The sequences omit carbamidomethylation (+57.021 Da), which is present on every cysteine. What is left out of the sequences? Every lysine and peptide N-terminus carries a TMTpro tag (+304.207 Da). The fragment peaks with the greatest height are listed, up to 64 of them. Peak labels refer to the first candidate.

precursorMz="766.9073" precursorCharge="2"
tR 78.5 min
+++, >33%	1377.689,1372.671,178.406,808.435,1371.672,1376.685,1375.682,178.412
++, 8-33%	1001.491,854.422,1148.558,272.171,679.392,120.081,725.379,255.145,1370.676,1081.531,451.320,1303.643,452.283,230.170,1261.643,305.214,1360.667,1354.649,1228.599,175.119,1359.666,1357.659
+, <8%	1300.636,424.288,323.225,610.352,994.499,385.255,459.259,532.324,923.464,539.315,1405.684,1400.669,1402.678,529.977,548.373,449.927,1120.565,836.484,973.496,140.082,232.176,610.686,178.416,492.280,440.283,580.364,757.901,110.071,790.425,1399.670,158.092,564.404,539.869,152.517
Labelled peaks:
y6: 808.435
b6: 1001.491
b5: 854.422
b7: 1148.558
y2: 272.171
y5: 679.392
immonium F: 120.081
b4: 725.379
y2-NH3: 255.145
y9: 1081.531
b1: 452.283
b8: 1261.643
tag ion: 305.214
y1: 175.119
a1: 424.288
b3: 610.352
y8: 994.499
y3: 385.255
y4: 532.324
y7: 923.464
b2: 539.315
a7: 1120.565
a6: 973.496
p-H2O 2+: 757.901
y6-H2O: 790.425
y1-NH3: 158.092
First choice: FSADEFFIPR - 99%
Mods: only the fixed ones
Molecular formula: C67[13C]7H106N14[15N]2O19
Precursor error: +0.3 ppm
Cleavages seen: 9 of 9
From protein: Protein archease (ZBTB8OS, Q8IWT0)
Species: Homo sapiens
Observed mass: 1531.800 Da
Order not fixed by the main ion series: none

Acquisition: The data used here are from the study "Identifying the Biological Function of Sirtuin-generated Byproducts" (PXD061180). The sample was taken from Homo sapiens. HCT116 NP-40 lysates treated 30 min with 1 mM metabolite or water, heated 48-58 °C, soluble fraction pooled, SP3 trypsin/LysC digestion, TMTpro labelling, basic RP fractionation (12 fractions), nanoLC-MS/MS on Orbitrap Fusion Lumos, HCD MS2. The peptides result from digestion with trypsin. Mass spectrometer: Orbitrap Fusion Lumos. Fragmentation method: HCD.